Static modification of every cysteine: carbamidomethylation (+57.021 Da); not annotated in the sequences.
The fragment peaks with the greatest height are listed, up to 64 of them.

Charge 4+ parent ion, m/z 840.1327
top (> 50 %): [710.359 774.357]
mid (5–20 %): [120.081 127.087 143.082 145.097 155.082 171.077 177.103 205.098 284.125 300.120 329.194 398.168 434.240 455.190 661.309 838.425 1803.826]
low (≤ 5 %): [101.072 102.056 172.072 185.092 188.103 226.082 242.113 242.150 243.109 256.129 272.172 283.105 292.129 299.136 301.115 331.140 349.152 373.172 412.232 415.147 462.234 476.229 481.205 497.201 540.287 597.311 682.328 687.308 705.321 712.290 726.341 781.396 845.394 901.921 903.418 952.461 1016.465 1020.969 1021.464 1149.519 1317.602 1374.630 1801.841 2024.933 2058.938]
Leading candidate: unidentified
Observed mass: 3356.502 Da

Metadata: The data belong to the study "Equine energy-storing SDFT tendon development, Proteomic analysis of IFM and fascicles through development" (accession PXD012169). Organism of origin: Equus caballus. Recorded for this sample: material: superficial digital flexor tendon fascicles; time: foetus (6-9 months gestation). The protein sample was treated with trypsin for digestion. The peptides were measured on Q Exactive.